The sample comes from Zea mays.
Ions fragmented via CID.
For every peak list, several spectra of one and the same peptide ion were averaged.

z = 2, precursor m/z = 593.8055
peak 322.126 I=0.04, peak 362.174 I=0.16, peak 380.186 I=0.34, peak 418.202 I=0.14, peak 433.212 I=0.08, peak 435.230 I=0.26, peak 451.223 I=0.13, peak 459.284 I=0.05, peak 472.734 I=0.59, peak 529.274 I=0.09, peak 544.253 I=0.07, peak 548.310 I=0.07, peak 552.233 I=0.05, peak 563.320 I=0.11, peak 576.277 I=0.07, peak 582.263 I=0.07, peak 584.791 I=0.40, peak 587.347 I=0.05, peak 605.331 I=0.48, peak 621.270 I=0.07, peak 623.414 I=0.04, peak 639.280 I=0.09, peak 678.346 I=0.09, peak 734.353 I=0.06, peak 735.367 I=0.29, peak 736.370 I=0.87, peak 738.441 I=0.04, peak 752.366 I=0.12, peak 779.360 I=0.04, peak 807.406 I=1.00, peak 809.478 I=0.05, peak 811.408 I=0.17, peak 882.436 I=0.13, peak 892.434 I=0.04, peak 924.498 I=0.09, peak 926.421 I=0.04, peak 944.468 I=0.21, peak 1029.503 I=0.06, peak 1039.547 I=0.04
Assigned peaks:
- 435.23: y3
- 548.31: y4
- 605.33: y5
- 736.37: y6
- 807.41: y7
- 944.47: y8
- 472.73: y8++
- 529.27: y9++
- 380.19: b3
- 451.22: b4
- 582.26: b5
- 639.28: b6
- 752.37: b7
- 418.20: y3-NH3
- 362.17: b3-H2O
- 433.21: b4-H2O
- 621.27: b6-H2O
- 734.35: b7-H2O
- 584.79: parent-H2O++
Proposed peptide: ELHAMGIPYR (prob. 0.99)
Mods: none
Molecular formula: C53H83N15O14S
Monoisotopic mass: 1185.5965 Da
Order not fixed by the main ion series: P8-R10